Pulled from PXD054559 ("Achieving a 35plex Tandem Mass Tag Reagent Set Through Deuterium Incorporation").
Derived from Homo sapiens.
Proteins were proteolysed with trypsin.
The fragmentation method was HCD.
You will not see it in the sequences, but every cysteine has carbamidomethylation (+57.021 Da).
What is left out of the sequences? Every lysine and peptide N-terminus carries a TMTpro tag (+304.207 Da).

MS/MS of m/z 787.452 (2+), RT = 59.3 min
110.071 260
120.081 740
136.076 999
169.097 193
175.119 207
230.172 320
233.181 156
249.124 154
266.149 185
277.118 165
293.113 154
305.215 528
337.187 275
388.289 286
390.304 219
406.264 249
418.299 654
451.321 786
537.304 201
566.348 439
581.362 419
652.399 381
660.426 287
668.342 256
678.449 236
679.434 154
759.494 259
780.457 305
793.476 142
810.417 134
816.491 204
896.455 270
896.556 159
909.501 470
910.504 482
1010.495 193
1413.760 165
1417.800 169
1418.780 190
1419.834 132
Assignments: 451.321 [y1+]; 678.449 [y3+]; 793.476 [y4+]; 406.264 [b1+]; 537.304 [b2+]; 668.342 [b3+]; 896.455 [b5+]; 1010.495 [b6+]; 305.215 [whole tag]
Rank 1: TMMIDNLK
ID confidence: firm
Theoretical neutral mass: 1572.8865 Da | Bonds covered: 7 of 7 | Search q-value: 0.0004 | Protein match: Progesterone-induced-blocking factor 1 (PIBF1, Q8WXW3) | Protein positions: 71-78 | Species: Homo sapiens | Precursor neutral mass: 1572.889 Da | Stretches of unproven order: none